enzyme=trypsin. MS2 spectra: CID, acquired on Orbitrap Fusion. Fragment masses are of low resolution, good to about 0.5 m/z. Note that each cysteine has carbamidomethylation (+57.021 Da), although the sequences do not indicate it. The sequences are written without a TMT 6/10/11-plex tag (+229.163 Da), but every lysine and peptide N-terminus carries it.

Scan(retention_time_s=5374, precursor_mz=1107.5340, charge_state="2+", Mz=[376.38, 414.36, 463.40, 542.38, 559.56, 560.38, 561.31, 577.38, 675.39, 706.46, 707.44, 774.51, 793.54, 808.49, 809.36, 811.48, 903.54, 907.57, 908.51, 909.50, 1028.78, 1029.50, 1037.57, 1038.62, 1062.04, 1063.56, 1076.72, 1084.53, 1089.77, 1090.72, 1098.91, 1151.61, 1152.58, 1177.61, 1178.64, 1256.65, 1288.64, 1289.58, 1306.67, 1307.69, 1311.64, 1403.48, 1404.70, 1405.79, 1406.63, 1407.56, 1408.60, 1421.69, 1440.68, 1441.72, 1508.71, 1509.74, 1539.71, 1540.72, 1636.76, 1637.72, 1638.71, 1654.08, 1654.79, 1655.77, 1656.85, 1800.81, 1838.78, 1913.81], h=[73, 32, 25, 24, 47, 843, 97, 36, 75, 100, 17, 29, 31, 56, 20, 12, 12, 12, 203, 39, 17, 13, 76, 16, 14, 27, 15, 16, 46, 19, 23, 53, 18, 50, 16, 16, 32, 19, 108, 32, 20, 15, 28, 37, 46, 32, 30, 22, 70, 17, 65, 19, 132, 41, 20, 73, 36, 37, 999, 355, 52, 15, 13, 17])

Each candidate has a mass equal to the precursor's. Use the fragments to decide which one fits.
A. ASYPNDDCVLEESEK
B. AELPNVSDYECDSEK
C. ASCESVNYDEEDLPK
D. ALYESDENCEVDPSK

D, ALYESDENCEVDPSK.

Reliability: 99%
Ion assignments: b12 (1654.79) | y3 (560.38) | b12 13C (1655.77) | b6 (908.51) | b11 (1539.71) | y9 (1306.67) | b4 (706.46) | y3 13C (561.31) | b7 (1037.57) | y4 (675.39) | y1 (376.38) | b10 (1440.68) | y11 (1508.71) | b8 (1151.61) | y8 (1177.61) | b11 13C (1540.72) | b6 13C (909.50) | b3 (577.38) | y9 13C (1307.69) | y9-H2O (1288.64) | b2 (414.36) | b5 (793.54) | y5 (774.51) | y10-NH3 (1404.70) | y7 (1063.56) | y2 (463.40) | y3-H2O (542.38) | y10 (1421.69) | b9 (1311.64) | b12-H2O (1636.76) | y11 13C (1509.74) | b8 13C (1152.58) | b4 13C (707.44) | b10 13C (1441.72) | b7 13C (1038.62) | y8 13C (1178.64) | y6 (903.54)